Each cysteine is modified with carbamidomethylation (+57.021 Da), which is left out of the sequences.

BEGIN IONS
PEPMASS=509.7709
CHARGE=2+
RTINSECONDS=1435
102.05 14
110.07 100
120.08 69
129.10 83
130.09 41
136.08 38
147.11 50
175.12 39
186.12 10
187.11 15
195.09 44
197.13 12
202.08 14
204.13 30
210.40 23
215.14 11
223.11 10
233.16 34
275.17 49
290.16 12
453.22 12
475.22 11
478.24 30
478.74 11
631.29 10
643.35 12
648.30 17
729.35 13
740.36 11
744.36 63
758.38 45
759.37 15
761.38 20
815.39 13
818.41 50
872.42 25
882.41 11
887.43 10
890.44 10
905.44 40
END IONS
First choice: LFDRPDAGK
Confidence: almost certain, 99%
Modifications: none
Molecular formula: C45H71N13O14
Calculated monoisotopic mass: 1017.5243 Da
Precursor error: +2.8 ppm
Cleavages seen: 6 of 8
Measured neutral mass: 1017.527 Da
What each peak is:
immonium F 120.08
y1-H2O 129.10
y1-NH3 130.09
y1 147.11
y2-H2O 186.12
y2-NH3 187.11
y2 204.13
a2 233.16
y3 275.17
y8++ 453.22
y6 643.35
y7-H2O 740.36
b6 744.36
y7 758.38
b7 815.39
b8 872.42
y8-H2O 887.43
y8 905.44

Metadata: Proteins were digested with trypsin. Note that the instrument was Q Exactive HF-X.